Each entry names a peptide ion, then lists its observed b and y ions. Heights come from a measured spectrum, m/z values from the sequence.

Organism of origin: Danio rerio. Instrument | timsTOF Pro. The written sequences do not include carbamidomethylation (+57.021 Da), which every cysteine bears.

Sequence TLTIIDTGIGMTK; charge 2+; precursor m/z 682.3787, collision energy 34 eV
[935.487] 999 = y9
[707.376] 959 = y7
[822.403] 860 = y8
[436.222] 687 = y4
[606.328] 641 = y6
[1149.618] 300 = y11
[316.187] 283 = b3
[657.382] 254 = b6
[1048.571] 254 = y10
[542.355] 231 = b5
[429.271] 225 = b4
[248.160] 219 = y2
[549.307] 214 = y5
[985.556] 121 = b10
[758.429] 58 = b7
[215.139] 52 = b2
[379.201] 52 = y3

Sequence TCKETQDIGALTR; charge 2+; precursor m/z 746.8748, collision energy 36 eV
[517.309] 999 = y5
[873.479] 799 = y8
[519.223] 774 = b4
[974.527] 724 = y9
[460.288] 575 = y4
[745.420] 549 = y7
[630.393] 475 = y6
[262.086] 437 = b2
[620.271] 437 = b5
[390.181] 387 = b3
[976.440] 362 = b8
[748.329] 337 = b6
[1217.583] 337 = b11
[389.251] 300 = y3
[1103.569] 287 = y10
[863.356] 275 = b7
[276.167] 112 = y2

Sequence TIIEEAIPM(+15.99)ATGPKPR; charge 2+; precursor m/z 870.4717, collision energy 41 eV
[970.514] 999 = y9
[657.345] 753 = b6
[770.429] 358 = b7
[586.308] 254 = b5
[554.341] 243 = y5
[328.223] 209 = b3
[1154.635] 121 = y11
[655.389] 109 = y6
[215.139] 79 = b2
[457.266] 79 = b4
[497.319] 76 = y4
[726.426] 57 = y7
[272.172] 52 = y2
[873.461] 49 = y8
[1283.678] 41 = y12
[400.267] 36 = y3
[1083.598] 35 = y10
[867.482] 22 = b8
[1014.518] 20 = b9
[1085.555] 17 = b10
[1412.720] 17 = y13
[1525.804] 17 = y14

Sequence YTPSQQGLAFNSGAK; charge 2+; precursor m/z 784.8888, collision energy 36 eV
[449.203] 999 = b4
[265.118] 524 = b2
[946.463] 455 = b9
[1207.607] 406 = y12
[623.315] 396 = y6
[694.352] 376 = y7
[1304.659] 356 = y13
[275.171] 317 = y3
[362.203] 317 = y4
[577.262] 247 = b5
[864.457] 247 = y9
[992.516] 208 = y10
[476.246] 198 = y5
[1120.575] 89 = y11